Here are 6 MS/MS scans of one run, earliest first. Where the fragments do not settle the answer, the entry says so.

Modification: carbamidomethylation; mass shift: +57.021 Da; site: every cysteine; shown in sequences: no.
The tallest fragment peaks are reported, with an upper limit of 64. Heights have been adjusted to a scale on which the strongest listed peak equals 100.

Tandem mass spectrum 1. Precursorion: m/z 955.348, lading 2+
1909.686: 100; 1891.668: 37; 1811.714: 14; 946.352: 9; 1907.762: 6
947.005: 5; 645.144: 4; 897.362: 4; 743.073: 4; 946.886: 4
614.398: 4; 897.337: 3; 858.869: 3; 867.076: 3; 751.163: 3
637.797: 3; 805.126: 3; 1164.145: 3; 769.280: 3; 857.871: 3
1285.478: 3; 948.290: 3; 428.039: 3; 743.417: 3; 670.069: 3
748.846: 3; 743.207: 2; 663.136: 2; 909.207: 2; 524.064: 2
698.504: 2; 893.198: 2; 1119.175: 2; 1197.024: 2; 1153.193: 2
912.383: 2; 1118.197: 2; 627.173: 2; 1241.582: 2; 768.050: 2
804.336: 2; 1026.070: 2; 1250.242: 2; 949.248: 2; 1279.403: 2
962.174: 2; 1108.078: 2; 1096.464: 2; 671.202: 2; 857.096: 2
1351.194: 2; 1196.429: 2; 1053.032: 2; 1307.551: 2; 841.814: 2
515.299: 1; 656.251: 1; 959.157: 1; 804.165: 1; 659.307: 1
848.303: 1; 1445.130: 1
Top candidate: ENESS(ph)DS(ph)EEEVSRPR, probability 30%; ENES(ph)S(ph)DSEEEVSRPR, probability 30%; ENES(ph)SDS(ph)EEEVSRPR, probability 25%
The doubt is over which residue is modified.
Ions assigned for the leading candidate: [(515.299, "y4"), (743.417, "y6 +EV"), (769.280, "y12^2"), (627.173, "b5"), (909.207, "b7 +DS(ph)"), (946.352, "prec-H2O^2"), (1909.686, "prec")]

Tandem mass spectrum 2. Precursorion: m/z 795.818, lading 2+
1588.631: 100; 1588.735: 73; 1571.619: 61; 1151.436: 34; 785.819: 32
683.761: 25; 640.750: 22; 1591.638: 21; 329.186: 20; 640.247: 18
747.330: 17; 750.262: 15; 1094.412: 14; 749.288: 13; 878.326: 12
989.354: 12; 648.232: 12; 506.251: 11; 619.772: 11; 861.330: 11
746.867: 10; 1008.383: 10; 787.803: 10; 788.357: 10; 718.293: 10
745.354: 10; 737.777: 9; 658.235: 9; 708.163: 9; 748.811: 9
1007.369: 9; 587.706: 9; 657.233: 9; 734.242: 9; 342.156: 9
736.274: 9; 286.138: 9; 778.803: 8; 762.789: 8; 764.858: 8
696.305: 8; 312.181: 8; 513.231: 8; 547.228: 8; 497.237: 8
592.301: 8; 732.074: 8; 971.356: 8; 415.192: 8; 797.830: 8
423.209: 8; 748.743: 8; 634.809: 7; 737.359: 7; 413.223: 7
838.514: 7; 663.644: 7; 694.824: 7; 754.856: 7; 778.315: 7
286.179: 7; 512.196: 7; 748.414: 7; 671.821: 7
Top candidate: (pyro)-QLSQGSEEY(ph)ETTR, probability 99%
Formula: C62H96N17O30P
Protein: RNA polymerase II elongation factor ELL (ELL, P55199)
Ions assigned: [(506.251, "y4"), (749.288, "y5 +Y(ph)"), (878.326, "y6 +E"), (1007.369, "y7 +E"), (1094.412, "y8 +S"), (1151.436, "y9 +G"), (640.247, "y10^2 +Q"), (683.761, "y11^2 +S"), (497.237, "b5"), (989.354, "y7-H2O"), (640.750, "y10^2 M+1")]

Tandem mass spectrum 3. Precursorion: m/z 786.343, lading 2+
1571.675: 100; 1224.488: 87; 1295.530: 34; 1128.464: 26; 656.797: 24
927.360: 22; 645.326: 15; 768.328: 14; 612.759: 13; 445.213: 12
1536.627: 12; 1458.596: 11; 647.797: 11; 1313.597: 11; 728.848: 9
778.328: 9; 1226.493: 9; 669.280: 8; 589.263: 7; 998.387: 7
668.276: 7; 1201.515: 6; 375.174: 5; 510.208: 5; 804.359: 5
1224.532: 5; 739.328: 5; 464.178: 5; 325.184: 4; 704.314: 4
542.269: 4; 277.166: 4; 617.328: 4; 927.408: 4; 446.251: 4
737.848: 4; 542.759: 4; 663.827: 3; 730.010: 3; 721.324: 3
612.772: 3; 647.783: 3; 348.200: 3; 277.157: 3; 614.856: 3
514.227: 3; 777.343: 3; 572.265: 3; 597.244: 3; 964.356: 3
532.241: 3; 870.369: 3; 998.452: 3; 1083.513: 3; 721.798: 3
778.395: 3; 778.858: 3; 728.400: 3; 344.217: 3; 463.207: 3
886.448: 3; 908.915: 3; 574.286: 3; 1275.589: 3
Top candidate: IYAPEAPY(ph)TSHDK, probability 90%
Formula: C68H99N16O25P
Protein: Sister chromatid cohesion protein PDS5 homolog A (PDS5A, Q29RF7)
Ions assigned: [(927.360, "y7"), (464.178, "y7^2"), (998.387, "y8 +A"), (1224.488, "y10 +PE"), (612.759, "y10^2"), (1295.530, "y11 +A"), (1458.596, "y12 +Y"), (277.157, "b2 +IY"), (574.286, "b5 +APE"), (645.326, "b6 +A"), (617.328, "a6"), (777.343, "prec-H2O^2"), (1571.675, "prec")]

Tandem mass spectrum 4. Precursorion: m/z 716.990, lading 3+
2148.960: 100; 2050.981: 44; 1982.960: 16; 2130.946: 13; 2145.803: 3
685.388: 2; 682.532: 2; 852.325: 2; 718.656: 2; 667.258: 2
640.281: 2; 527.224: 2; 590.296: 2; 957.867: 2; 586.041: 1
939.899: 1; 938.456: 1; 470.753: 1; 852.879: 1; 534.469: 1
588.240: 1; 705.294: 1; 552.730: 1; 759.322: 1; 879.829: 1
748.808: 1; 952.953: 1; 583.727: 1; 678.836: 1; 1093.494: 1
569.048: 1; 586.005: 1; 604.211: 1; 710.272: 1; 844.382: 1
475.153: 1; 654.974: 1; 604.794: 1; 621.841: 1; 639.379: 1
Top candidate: S(ph)PPRPSPGSLHYSDEDVTK, probability 25%; SPPRPS(ph)PGSLHYSDEDVTK, probability 15%; SPPRPSPGS(ph)LHYSDEDVTK, probability 5%; SPPRPSPGSLHYS(ph)DEDVTK, probability 5%
The doubt is over which residue is modified.
Ions assigned for the leading candidate: [(1093.494, "y9"), (852.879, "b16-H3PO4^2"), (952.953, "b18-H3PO4^2"), (2148.960, "prec")]

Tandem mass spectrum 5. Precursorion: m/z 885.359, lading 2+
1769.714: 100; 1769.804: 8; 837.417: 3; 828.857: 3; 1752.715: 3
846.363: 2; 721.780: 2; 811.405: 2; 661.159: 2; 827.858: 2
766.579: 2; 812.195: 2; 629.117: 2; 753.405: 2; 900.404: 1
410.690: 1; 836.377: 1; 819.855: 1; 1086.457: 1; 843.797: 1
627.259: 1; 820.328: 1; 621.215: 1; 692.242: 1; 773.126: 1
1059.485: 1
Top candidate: DQREEELGEY(ph)YMK, probability 50%; DQREEELGEYY(ph)MK, probability 40%
The doubt is over which residue is modified.
Protein: Transcription elongation factor SPT5 (SUPT5H, O00267)
Ions assigned for the leading candidate: [(827.858, "y12^2"), (900.404, "b7"), (1086.457, "b9 +GE"), (836.377, "prec-H3PO4^2"), (1769.714, "prec")]

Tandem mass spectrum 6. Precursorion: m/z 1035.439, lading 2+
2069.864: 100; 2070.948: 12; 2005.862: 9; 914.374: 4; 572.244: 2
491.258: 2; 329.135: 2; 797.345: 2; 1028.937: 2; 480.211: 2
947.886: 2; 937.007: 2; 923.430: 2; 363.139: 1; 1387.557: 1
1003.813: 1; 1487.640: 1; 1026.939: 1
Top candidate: LEYNYNSHNVY(ph)IM(ox)ADK, probability 50%; LEYNYNS(ph)HNVYIM(ox)ADK, probability 40%
The doubt is over which residue is modified.
Protein: Green fluorescent protein (GFP, P42212)
Ions assigned for the leading candidate: [(480.211, "y4"), (1387.557, "y11"), (914.374, "y14^2 +YNY"), (797.345, "b6"), (1026.939, "prec-NH3^2"), (2069.864, "prec")]

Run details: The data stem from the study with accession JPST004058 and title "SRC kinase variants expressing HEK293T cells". The analysed material came from Homo sapiens. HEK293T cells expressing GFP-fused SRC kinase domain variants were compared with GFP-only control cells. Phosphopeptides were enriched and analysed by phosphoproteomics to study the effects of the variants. The sample: strain: HEK293T; material: cell lysate; extract: TiO2 phosphopeptide enrichment. Proteolysis: trypsin.